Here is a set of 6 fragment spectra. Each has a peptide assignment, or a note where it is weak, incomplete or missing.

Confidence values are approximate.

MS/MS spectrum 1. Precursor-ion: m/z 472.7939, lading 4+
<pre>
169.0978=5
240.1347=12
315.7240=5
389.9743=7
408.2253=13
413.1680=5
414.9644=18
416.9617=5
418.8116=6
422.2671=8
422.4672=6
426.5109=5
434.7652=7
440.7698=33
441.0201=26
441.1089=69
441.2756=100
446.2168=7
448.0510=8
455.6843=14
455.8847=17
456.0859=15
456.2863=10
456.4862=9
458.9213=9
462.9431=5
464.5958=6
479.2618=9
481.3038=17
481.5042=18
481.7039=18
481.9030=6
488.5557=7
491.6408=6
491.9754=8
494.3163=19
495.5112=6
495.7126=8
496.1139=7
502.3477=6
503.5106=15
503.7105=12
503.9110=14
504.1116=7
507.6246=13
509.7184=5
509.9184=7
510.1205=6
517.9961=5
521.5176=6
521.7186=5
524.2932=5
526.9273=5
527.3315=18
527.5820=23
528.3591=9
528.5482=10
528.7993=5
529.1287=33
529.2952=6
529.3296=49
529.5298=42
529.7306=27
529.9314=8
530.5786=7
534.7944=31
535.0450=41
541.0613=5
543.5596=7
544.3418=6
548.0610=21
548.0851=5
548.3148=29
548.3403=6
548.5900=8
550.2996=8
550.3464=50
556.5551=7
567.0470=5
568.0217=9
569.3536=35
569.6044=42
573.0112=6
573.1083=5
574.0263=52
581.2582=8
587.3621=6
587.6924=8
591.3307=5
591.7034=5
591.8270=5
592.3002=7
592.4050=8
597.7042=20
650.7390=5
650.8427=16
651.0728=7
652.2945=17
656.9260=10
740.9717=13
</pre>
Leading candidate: PAAPAPAEKTPVKKKARK
Confidence in the match: 99%
Explained intensity: 16%
Neutral mass: 1887.146 Da
Residues the ladder does not order: P6-A7, T10-K13, K15-K18
Peak identities:
169.10 → b2
240.13 → b3
315.72 → y5++
408.23 → b5
462.94 → b14+++
494.32 → y13+++
502.35 → y4
518.00 → y14+++
528.36 → y9++
550.35 → y15+++
574.03 → y16+++
592.41 → y10++
597.70 → y17+++
656.93 → y11++
740.97 → y13++

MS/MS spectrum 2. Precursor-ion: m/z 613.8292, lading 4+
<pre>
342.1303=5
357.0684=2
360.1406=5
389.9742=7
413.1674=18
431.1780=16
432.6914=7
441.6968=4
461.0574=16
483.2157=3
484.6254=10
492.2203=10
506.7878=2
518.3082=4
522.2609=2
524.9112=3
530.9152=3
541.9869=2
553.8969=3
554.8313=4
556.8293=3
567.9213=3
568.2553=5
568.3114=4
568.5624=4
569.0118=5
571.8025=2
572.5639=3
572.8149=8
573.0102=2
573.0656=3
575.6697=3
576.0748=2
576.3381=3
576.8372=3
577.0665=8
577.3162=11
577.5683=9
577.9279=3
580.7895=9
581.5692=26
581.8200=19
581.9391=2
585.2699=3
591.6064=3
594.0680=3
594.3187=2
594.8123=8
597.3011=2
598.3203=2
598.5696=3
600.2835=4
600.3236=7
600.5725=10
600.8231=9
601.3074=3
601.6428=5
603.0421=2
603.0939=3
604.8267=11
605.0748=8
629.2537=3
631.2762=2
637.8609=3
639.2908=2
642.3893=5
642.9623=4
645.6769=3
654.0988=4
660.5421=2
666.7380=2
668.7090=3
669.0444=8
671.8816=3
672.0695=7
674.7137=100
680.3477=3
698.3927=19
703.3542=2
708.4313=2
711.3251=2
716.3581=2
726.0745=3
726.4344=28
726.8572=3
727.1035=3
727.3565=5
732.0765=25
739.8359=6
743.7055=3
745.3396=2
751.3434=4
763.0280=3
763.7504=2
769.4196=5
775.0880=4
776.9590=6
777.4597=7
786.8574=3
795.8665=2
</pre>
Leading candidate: [+42.0106]-SETAPAETATPAPVEKSPAKKKAT
Confidence in the match: 90%
Explained intensity: 46%
Neutral mass: 2451.288 Da
Residues the ladder does not order: P5-E7, P11-A12, P13-T24
Peak identities:
342.13 → b3-H2O
360.14 → b3
413.17 → b4-H2O
431.18 → b4
484.63 → y14+++
518.31 → y15+++
541.99 → y16+++
575.67 → y17+++
581.57 → y23++++
581.82 → y23++++ isotope
642.39 → y12++
674.71 → y20+++
698.39 → y21+++
726.43 → y14++
732.08 → y22+++
775.09 → y23+++
776.96 → y15++
777.46 → y15++ isotope

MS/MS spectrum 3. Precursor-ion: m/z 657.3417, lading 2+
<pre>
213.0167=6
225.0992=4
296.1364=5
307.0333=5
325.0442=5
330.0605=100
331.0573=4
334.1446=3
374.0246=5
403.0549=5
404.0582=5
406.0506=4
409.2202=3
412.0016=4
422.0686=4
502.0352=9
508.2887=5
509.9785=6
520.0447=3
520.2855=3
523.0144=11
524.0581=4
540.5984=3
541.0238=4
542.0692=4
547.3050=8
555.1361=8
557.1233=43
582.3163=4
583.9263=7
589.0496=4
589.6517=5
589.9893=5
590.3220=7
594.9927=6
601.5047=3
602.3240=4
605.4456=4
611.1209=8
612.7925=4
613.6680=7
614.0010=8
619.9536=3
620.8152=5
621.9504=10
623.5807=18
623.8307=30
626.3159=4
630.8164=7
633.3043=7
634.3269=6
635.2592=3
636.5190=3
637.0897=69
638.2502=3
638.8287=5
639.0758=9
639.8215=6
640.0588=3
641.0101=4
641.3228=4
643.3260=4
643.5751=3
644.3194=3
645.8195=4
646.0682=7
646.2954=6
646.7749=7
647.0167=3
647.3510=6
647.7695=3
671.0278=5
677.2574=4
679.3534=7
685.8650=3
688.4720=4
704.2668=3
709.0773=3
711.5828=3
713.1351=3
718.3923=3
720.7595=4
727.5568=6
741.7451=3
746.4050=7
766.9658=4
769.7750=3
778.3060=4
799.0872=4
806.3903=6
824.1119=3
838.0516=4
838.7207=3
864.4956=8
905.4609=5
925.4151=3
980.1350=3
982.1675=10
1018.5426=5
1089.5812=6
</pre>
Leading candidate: SHAIVKEVTQSD
Confidence in the match: 90%
Explained intensity: 8%
Neutral mass: 1312.669 Da
Residues the ladder does not order: S1-H2, K6-V8, T9-Q10, S11-D12
Peak identities:
225.10 → b2
296.14 → b3
409.22 → b4
508.29 → b5
547.31 → b10++
806.39 → y7
864.50 → b8
905.46 → y8
1018.54 → y9
1089.58 → y10

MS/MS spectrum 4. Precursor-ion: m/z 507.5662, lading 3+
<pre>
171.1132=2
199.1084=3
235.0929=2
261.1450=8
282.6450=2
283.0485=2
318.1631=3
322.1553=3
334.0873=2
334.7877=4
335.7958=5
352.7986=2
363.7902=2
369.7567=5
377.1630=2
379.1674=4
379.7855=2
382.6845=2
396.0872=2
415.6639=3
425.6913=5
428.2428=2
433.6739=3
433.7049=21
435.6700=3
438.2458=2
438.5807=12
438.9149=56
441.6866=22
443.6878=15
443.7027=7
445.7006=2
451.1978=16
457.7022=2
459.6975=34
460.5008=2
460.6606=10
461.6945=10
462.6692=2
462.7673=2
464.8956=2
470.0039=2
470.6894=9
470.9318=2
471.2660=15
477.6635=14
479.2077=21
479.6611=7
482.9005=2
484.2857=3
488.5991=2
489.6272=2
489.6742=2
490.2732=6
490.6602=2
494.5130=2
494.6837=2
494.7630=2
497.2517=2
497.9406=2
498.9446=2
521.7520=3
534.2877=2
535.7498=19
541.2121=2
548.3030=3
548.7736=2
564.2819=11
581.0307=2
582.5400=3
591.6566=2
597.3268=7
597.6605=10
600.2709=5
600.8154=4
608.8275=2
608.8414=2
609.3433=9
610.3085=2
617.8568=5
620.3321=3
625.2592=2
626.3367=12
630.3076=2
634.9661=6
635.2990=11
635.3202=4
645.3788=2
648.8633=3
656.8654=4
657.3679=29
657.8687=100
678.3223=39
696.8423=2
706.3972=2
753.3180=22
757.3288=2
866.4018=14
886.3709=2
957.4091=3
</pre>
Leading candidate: not identified
Neutral mass: 1519.677 Da

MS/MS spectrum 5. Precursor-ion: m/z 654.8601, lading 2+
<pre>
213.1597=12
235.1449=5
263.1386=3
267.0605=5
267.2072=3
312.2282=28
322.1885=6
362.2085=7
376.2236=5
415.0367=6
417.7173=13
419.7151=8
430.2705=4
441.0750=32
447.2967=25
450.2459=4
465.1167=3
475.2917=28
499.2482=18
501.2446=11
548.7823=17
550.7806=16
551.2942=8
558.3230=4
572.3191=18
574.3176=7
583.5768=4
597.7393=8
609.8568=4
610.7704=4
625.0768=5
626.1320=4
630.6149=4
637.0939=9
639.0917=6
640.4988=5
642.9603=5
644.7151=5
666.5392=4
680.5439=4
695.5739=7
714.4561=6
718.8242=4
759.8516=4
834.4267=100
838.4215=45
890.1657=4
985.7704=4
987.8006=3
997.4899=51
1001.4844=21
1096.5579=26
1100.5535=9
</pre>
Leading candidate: LVVYPWTQRF
Confidence in the match: 90%
Explained intensity: 57%
Neutral mass: 1307.706 Da
Residues the ladder does not order: L1-V2, P5-W6
Peak identities:
213.16 → b2
235.14 → internal VY-CO
263.14 → internal VY
312.23 → b3
322.19 → y2
362.21 → internal VVY
417.72 → y6++
447.30 → a4
450.25 → y3
475.29 → b4
499.25 → y7++
548.78 → y8++
551.29 → y4
572.32 → b9++
834.43 → y6
997.49 → y7
1096.56 → y8

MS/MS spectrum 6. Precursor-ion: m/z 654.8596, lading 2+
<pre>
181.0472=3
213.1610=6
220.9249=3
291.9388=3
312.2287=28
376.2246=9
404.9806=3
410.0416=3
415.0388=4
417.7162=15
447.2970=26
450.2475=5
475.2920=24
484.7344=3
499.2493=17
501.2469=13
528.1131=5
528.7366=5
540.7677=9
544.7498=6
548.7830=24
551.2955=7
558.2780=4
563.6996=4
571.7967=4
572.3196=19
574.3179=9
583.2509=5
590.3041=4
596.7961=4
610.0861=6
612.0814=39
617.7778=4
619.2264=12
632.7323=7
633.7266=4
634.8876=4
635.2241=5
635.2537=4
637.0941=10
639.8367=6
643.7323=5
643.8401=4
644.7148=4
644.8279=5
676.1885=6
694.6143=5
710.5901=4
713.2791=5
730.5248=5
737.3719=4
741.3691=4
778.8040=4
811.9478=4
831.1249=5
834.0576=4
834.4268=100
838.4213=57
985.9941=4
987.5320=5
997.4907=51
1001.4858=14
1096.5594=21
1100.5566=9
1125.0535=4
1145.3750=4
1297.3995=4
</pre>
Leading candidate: none found
Neutral mass: 1307.705 Da

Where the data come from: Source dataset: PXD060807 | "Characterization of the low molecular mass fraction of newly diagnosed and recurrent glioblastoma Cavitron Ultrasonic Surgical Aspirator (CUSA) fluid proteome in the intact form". The analysed material came from Homo sapiens. CUSA fluid centrifuged and pooled; 50 µg protein diluted in 0.1% formic acid and filtered through a 10 kDa FASP device; filtrate lyophilized and analysed undigested by nanoLC C18, Orbitrap Elite positive ESI, top-20 CID DDA. The analysis was done without digesting the sample with a protease. Instrument of acquisition: LTQ Orbitrap Elite.